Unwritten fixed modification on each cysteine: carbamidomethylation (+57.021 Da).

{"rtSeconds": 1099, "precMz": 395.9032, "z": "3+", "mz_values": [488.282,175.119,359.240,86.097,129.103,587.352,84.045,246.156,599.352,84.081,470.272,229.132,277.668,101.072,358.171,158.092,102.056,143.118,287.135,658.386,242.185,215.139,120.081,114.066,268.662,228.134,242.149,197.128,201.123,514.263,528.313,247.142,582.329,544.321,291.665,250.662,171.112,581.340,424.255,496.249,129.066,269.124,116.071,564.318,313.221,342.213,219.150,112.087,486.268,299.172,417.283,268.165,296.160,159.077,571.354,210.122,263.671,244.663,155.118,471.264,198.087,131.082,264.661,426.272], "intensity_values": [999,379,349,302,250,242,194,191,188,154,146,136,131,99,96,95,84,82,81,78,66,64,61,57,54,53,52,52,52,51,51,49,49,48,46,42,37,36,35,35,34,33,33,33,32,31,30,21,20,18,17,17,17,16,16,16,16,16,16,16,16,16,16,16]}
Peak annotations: y1+ (175.119); y2+ (246.156); y3+ (359.240); y4+ (488.282); y5+ (587.352); y6+ (658.386); b2+ (242.185); b3+ (313.221); b5+ (528.313); b5++ (264.661); b6+ (599.352); y1-NH3+ (158.092); y2-NH3+ (229.132); y3-NH3+ (342.213); y4-H2O+ (470.272); b6-H2O+ (581.340); b6-NH3+ (582.329); b6-NH3++ (291.665); a6+ (571.354); internal AS-CO (131.082); internal AV-CO (143.118); internal AS (159.077); internal AV (171.112); internal ASQ-H2O (269.124); internal ASQ (287.135); internal QAV (299.172); internal ASQA (358.171); immonium E-H2O (84.045); immonium K-NH3 (84.081); immonium L/I (86.097); immonium Q (101.072); immonium E (102.056); immonium R-NH3 (112.087)
Candidate peptides:
#1 LKASQAVELAR: firm, 98%
Modified residues: none | Chemical formula: C51H92N16O16 | Protein: Outer membrane efflux protein domain protein (MXAN_6487, Q1CYB4) | Neutral mass: 1184.688 Da

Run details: The sample material stems from Myxococcus xanthus DK 1622. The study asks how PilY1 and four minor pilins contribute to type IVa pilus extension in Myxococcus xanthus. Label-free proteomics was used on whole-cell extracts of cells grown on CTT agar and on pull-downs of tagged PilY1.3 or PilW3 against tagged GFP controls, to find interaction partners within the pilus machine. The sample: strain: DK1622 derivative. Proteins were proteolysed with trypsin. Instrument of acquisition: Q Exactive.